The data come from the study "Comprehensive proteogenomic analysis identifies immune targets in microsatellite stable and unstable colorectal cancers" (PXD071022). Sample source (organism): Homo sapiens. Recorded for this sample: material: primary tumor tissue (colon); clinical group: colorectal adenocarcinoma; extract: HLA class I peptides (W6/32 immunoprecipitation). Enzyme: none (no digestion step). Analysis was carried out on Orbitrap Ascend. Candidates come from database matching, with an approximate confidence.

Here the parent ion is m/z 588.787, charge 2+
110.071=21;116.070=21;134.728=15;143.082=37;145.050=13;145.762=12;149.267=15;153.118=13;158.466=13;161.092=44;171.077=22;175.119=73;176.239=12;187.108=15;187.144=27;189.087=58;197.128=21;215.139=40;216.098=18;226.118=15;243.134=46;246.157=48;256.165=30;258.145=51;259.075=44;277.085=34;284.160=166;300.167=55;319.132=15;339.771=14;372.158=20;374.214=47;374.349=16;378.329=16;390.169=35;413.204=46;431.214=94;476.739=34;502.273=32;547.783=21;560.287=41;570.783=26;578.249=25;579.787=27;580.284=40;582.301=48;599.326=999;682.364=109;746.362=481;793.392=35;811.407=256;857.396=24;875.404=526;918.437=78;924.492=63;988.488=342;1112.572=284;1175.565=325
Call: STIEM[Oxidation]PQQAR (confidence 99%)
Modified residues: oxidation on M5 | Calculated monoisotopic mass: 1175.5605 Da | Intensity explained: 76% | Bond coverage: 8 of 9 | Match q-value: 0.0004 | Protein: Phospholamban (PLN, P26678) | Precursor neutral mass: 1175.559 Da | Order not shown by the fragments: S1-T2
Matched peaks:
m/z 175.12: y1
m/z 246.16: y2
m/z 374.21: y3
m/z 502.27: y4
m/z 599.33: y5
m/z 300.17: y5^2+
m/z 746.36: y6
m/z 875.40: y7
m/z 988.49: y8
m/z 189.09: b2
m/z 431.21: b4
m/z 578.25: b5
m/z 582.30: y5-17
m/z 682.36: y6-64
m/z 811.41: y7-64
m/z 857.40: y7-18
m/z 924.49: y8-64
m/z 171.08: b2-18
m/z 284.16: b3-18
m/z 413.20: b4-18
m/z 161.09: a2
m/z 579.79: p-18^2+
m/z 187.14: int(TI-28)
m/z 197.13: int(TI-18)
m/z 215.14: int(TI)
m/z 226.12: int(PQ)
m/z 243.13: int(IE)
m/z 259.08: int(EM[Oxidation]-18)
m/z 277.09: int(EM[Oxidation])
m/z 372.16: int(IEM[Oxidation]-18)
m/z 390.17: int(IEM[Oxidation])